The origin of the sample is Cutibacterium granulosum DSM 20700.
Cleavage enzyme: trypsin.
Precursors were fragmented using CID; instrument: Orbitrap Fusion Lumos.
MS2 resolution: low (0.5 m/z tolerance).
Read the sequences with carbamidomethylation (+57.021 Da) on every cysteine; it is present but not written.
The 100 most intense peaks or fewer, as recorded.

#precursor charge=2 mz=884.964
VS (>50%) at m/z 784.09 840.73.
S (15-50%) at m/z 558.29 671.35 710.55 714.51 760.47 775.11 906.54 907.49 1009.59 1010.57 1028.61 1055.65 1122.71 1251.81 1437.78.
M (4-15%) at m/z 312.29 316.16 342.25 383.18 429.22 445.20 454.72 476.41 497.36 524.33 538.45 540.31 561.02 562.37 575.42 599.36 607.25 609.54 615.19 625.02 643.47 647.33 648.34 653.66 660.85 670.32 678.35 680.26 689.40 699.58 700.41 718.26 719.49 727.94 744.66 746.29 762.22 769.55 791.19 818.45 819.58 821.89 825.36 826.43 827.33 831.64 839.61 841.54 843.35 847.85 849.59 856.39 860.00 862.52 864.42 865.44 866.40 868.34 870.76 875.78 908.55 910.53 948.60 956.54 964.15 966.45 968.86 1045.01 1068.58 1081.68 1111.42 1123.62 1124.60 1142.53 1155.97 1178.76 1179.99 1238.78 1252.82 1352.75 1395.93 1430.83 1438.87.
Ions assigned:
840.73  b15 2+
784.09  b14 2+
1009.59  b9
714.51  b6
1122.71  b10
1251.81  b11
1437.78  b13
1010.57  b9 M+1
760.47  y7
1055.65  y10
599.36  b5
910.53  b8
819.58  y15 2+
1123.62  b10 M+1
719.49  b13 2+
1438.87  b13 M+1
647.33  y6
1252.82  b11 M+1
Candidate sequences: {"MDRPVDPVVIESVEIA": 0.99}
Modified residues: none | Formula: C77H129N19O26S | Intensity explained: 39% | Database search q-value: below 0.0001 | Neutral mass: 1767.913 Da | Residues whose order the peaks leave open: D2-V5, P7-V8, S12-V13